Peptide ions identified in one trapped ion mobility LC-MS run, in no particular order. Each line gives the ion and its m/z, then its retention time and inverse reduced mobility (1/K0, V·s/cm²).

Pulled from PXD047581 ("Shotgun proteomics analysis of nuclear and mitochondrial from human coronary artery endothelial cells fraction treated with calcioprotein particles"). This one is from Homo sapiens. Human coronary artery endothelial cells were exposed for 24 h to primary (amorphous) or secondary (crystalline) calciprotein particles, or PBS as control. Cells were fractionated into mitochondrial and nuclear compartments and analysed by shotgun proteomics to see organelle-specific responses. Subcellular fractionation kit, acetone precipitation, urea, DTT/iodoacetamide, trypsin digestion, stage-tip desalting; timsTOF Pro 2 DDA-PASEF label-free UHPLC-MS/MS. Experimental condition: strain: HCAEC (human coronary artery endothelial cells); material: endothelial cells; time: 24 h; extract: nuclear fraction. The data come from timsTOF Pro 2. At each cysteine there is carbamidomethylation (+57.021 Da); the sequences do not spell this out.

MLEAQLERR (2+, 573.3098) RT 13.1 min; 1/K0 = 0.904
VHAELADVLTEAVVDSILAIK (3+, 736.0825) RT 54.5 min; 1/K0 = 0.901
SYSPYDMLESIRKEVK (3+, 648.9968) RT 40.8 min; 1/K0 = 0.848
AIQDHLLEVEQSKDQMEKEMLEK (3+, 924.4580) RT 33.4 min; 1/K0 = 1.116
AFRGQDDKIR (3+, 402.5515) RT 7.8 min; 1/K0 = 0.738
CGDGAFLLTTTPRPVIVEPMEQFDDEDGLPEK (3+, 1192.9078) RT 51.6 min; 1/K0 = 1.176
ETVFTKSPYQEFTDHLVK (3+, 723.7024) RT 34.3 min; 1/K0 = 0.944
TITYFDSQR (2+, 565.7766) RT 18.7 min; 1/K0 = 0.870
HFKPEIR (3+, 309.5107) RT 8.4 min; 1/K0 = 0.677
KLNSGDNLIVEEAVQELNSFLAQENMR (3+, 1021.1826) RT 53.4 min; 1/K0 = 1.050
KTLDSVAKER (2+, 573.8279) RT 7.7 min; 1/K0 = 0.893
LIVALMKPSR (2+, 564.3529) RT 24.2 min; 1/K0 = 0.938
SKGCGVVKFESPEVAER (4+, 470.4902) RT 16.5 min; 1/K0 = 0.819
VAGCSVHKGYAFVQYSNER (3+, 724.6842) RT 15.8 min; 1/K0 = 0.939
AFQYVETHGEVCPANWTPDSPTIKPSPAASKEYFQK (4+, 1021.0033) RT 34.3 min; 1/K0 = 1.059
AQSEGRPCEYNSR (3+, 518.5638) RT 7.5 min; 1/K0 = 0.762
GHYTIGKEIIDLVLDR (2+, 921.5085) RT 44.8 min; 1/K0 = 1.171
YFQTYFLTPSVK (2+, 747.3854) RT 40.3 min; 1/K0 = 1.035
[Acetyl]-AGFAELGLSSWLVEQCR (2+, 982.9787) RT 53.8 min; 1/K0 = 1.251
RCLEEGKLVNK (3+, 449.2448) RT 8.6 min; 1/K0 = 0.767
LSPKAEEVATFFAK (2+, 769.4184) RT 30.8 min; 1/K0 = 1.072
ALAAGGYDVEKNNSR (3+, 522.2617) RT 11.5 min; 1/K0 = 0.837
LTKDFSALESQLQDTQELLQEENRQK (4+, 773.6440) RT 42.5 min; 1/K0 = 0.964
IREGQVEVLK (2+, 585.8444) RT 13.5 min; 1/K0 = 0.917
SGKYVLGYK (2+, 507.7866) RT 11.5 min; 1/K0 = 0.849
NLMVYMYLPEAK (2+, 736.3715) RT 44.4 min; 1/K0 = 1.032
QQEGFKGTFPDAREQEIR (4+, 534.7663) RT 18.9 min; 1/K0 = 0.890
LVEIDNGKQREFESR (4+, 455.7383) RT 14.2 min; 1/K0 = 0.804
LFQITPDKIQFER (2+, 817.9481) RT 36.4 min; 1/K0 = 1.091
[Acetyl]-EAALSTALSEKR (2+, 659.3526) RT 25.1 min; 1/K0 = 0.990
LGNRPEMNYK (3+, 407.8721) RT 10.0 min; 1/K0 = 0.722
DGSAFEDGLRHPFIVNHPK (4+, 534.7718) RT 26.0 min; 1/K0 = 0.808
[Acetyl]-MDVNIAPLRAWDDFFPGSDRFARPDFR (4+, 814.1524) RT 51.8 min; 1/K0 = 0.947
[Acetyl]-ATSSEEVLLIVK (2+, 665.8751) RT 45.9 min; 1/K0 = 1.002
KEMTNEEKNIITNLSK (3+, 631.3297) RT 19.1 min; 1/K0 = 0.890
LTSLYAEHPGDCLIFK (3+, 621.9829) RT 35.0 min; 1/K0 = 0.878
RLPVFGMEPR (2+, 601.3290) RT 25.6 min; 1/K0 = 0.950
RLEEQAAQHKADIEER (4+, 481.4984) RT 8.8 min; 1/K0 = 0.779